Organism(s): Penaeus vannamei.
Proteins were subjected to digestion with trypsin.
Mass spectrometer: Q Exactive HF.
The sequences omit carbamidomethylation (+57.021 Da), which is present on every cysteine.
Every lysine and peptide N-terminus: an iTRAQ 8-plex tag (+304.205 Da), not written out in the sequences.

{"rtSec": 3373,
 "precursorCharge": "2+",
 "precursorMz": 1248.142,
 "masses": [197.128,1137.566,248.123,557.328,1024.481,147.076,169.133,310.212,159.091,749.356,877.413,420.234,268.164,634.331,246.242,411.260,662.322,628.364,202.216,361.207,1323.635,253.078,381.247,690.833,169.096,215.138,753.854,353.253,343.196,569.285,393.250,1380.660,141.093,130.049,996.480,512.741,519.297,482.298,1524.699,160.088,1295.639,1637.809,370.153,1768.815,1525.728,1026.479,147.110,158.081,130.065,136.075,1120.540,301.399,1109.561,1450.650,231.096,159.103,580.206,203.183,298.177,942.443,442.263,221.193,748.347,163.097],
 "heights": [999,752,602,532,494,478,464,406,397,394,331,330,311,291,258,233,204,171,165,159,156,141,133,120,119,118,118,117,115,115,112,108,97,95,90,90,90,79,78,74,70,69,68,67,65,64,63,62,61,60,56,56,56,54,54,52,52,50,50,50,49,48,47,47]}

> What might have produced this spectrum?
DVDDQFLWGSGLMVAPVITQ - very high, 99%

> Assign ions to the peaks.
130.049 (y1-NH3) | 147.076 (y1) | 159.091 (imm W) | 169.096 (int(AP)) | 169.133 (int(PV-CO)) | 197.128 (int(PV)) | 215.138 (int(IT)) | 231.096 (y2-NH3) | 248.123 (y2) | 268.164 (int(VAP)) | 310.212 (int(PVI)) | 343.196 (y3-H2O) | 361.207 (y3) | 381.247 (int(APVI)) | 411.260 (int(PVIT)) | 420.234 (b1) | 442.263 (y4-H2O) | 519.297 (b2) | 557.328 (y5) | 628.364 (y6) | 634.331 (b3) | 749.356 (b4) | 877.413 (b5) | 1024.481 (b6) | 1120.540 (b7-NH3) | 1137.566 (b7) | 1323.635 (b8) | 1380.660 (b9) | 1450.650 (b10-NH3) | 1524.699 (b11) | 1637.809 (b12) | 1768.815 (b13)

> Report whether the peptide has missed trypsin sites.
Zero.

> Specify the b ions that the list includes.
b1, b2, b3, b4, b5, b6, b7, b8, b9, b11, b12 and b13.